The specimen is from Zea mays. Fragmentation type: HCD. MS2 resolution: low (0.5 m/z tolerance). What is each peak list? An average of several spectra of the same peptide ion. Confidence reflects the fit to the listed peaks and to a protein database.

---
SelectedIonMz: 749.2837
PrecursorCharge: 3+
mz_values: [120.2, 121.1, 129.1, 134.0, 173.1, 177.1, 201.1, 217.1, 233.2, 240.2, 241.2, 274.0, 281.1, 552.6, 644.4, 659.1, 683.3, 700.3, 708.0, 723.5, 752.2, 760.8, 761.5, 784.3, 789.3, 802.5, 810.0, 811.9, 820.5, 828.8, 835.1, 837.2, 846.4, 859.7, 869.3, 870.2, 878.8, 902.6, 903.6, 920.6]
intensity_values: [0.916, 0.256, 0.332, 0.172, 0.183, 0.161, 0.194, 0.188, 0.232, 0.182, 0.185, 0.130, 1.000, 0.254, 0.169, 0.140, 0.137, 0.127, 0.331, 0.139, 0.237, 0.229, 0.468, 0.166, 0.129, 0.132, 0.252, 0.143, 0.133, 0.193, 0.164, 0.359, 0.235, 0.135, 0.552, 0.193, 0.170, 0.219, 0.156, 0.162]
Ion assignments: y1+ +D at 134.0; y2+ +F at 281.1; b5+ at 644.4; b7+ +EE at 902.6; b11++ at 708.0; b13++ +M[+15.9949]G at 810.0; b2-H2O+ at 240.2; b2-NH3+ at 241.2; b11-H3PO4++ at 659.1; b13-H3PO4++ at 760.8; imm(F) at 120.2; b7+ 13C at 903.6
Rank 1: KEEEKEES[+79.9663]DDDM[+15.9949]GFSLFD (50%); alternatively KEEEKEESDDDM[+15.9949]GFS[+79.9663]LFD (40%)
Too few site-determining ions to place the modification firmly.
Source protein: Large ribosomal subunit protein P3 (RPP3A, O24413) | Location: 103-120